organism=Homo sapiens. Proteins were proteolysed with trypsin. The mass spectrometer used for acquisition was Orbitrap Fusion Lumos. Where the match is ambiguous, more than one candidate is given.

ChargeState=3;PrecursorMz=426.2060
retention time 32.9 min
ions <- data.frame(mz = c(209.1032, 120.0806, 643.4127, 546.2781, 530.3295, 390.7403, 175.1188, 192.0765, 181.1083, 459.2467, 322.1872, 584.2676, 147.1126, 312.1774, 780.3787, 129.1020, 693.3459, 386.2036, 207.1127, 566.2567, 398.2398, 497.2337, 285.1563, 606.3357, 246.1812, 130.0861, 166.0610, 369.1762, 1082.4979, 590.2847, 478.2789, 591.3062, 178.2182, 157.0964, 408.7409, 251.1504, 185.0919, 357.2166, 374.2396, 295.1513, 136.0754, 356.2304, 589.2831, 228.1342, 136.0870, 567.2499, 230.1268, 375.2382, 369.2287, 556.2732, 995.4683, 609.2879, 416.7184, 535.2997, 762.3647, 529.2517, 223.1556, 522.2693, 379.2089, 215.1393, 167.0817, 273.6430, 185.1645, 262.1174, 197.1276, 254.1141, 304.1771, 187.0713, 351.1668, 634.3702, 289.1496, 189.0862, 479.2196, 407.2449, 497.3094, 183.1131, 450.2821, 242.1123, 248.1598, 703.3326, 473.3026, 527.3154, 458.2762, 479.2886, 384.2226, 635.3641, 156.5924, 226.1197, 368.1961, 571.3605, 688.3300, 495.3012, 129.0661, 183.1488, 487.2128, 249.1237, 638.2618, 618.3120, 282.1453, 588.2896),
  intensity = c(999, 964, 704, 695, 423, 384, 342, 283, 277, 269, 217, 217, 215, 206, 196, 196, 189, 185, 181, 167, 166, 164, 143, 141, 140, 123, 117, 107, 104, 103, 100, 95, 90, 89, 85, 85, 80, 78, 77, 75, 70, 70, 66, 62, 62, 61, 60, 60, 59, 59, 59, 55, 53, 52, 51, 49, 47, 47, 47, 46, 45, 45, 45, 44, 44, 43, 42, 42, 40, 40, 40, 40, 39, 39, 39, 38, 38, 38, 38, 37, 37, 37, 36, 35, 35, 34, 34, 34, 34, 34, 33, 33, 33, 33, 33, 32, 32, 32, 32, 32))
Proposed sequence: PPSSQSFSFHR - 0.99
Formula: C57H81N17O17; Explained intensity: 36%; Source protein: Beta-1-syntrophin (SNTB1, Q13884); Protein positions: 229-239; Protein's organism: Homo sapiens; Termini: one end was not made by the enzyme; Order taken from the database: none
Peak labels: 120.0806: imm(F), 156.5924: y2++, 175.1188: y1, 230.1268: y3++, 273.6430: y4++, 282.1453: b3, 295.1513: y2-NH3, 312.1774: y2, 351.1668: b4-H2O, 369.1762: b4, 459.2467: y3, 479.2196: b5-H2O, 487.2128: int(PSSQS), 497.2337: b5, 529.2517: y4-NH3, 546.2781: y4, 556.2732: a6, 566.2567: b6-H2O, 584.2676: b6, 590.2847: y10++, 693.3459: y5, 762.3647: y6-H2O, 780.3787: y6, 995.4683: y8, 1082.4979: y9